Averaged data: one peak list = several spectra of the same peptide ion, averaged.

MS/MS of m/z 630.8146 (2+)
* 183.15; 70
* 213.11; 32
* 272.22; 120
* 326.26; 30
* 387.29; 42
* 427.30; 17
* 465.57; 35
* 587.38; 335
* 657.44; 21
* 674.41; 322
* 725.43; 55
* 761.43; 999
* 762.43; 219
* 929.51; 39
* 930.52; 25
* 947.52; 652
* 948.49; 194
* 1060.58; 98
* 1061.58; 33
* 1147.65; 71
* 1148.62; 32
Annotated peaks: 587.38 [y5], 674.41 [y6], 761.43 [y7], 947.52 [y8], 1060.58 [y9], 1147.65 [y10], 929.51 [y8-H2O], 183.15 [b2-H2O], 762.43 [y7 M+1], 948.49 [y8 M+1], 1061.58 [y9 M+1], 1148.62 [y10 M+1]
Best hit: LSLWSSPEDAR
ID confidence: 99%
Formula: C55H85N15O19 | Calculated mass: 1259.6146 Da | Share of listed intensity explained: 89% | Backbone bonds with an ion: 6 of 10 | Residues the ladder does not order: P7-R11

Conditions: Species sampled: Zea mays. Fragmentation used: HCD. Fragment masses are of low resolution, good to about 0.5 m/z.